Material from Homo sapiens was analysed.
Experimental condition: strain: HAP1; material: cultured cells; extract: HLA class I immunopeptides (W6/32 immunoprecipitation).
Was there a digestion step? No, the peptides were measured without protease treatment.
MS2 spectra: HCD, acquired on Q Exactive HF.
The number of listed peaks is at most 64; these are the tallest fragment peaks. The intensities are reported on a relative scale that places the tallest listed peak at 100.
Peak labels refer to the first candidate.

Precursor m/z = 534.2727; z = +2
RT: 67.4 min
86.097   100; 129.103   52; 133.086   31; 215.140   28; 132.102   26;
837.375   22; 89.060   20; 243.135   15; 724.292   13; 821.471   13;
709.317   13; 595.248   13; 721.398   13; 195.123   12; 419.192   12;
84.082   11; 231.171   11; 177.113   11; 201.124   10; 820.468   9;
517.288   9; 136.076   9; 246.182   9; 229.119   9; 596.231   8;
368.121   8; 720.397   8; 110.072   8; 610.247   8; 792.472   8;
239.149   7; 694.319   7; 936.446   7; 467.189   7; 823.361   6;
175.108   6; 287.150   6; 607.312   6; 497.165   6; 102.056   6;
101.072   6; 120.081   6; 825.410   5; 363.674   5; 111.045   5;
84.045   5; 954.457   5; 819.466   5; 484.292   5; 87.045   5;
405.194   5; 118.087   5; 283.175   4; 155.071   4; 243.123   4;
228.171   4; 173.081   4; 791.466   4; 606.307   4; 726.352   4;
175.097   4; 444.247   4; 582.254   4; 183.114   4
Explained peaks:
- imm(E-H2O), 84.045
- imm(L/I), 86.097
- imm(Q), 101.072
- imm(E), 102.056
- imm(H), 110.072
- y1, 132.102
- a2, 215.140
- y2, 231.171
- b2, 243.135
- internal-DDH, 368.121
- b7++, 419.192
- internal-DDHV, 467.189
- internal-EDDH, 497.165
- a5, 582.254
- b5, 610.247
- b6, 709.317
- y7, 825.410
- b7, 837.375
- b8, 936.446
- y8, 954.457
Potential peptides: {"IEDDHVQVL": "near certain, 99%"}
Modified residues: none | Elemental formula: C46H74N12O17 | Precursor mass error: +1.3 ppm | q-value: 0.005 | From protein: F-box only protein 38 (FBXO38, Q6PIJ6) | Protein positions: 912-920 | Residues the ladder does not order: D3-H5